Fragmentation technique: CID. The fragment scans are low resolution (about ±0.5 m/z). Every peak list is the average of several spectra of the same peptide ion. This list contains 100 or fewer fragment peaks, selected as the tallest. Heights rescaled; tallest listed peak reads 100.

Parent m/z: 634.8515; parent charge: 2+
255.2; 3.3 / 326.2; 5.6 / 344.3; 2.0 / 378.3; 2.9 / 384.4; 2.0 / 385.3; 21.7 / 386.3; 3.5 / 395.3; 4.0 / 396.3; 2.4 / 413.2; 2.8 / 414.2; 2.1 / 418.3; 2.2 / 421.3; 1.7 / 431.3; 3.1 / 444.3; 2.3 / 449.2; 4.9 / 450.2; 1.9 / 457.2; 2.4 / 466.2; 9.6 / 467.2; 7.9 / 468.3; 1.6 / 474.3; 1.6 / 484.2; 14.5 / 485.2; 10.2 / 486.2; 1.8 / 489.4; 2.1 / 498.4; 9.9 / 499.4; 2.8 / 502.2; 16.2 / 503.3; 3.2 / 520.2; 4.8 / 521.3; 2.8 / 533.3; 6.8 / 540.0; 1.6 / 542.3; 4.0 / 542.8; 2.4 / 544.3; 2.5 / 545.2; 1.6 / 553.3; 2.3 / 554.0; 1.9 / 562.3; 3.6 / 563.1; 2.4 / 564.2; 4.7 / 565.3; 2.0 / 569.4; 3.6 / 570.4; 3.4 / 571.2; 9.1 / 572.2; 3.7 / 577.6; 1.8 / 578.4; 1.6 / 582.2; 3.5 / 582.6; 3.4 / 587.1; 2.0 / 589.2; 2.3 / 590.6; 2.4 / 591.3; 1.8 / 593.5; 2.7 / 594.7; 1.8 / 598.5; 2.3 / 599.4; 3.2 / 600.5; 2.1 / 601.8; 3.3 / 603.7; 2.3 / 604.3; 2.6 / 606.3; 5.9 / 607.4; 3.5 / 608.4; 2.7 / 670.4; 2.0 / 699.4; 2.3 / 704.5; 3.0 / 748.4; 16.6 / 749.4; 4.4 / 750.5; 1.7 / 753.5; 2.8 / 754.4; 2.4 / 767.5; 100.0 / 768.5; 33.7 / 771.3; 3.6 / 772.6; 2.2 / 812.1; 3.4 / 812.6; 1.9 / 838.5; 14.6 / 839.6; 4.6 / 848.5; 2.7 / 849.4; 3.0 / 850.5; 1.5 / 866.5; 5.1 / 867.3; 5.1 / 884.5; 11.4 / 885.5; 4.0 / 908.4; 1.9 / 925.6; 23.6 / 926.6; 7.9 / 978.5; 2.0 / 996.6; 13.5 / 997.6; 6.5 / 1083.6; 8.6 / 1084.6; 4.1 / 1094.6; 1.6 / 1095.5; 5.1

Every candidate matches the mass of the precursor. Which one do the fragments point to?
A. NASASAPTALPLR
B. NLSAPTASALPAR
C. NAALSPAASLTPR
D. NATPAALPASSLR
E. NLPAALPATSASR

A, peptide NASASAPTALPLR. The number of matched b and y ions is 19 for A, 5 for B, 10 for C, 7 for D and 7 for E.

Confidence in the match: 0.99
Peak annotations:
b3-H2O	255.2
b4-H2O	326.2
y3	385.3
y3 iso1	386.3
b5-H2O	413.2
b5	431.3
b6-H2O	484.2
y4	498.4
y4 iso1	499.4
b6	502.2
b6 iso1	503.3
y5	569.4
b7	599.4
y6	670.4
y7	767.5
y7 iso1	768.5
b9	771.3
y8	838.5
y8 iso1	839.6
b10-H2O	866.5
b10	884.5
b10 iso1	885.5
y9	925.6
y9 iso1	926.6
y10	996.6
y10 iso1	997.6
y11	1083.6
y11 iso1	1084.6
b12	1094.6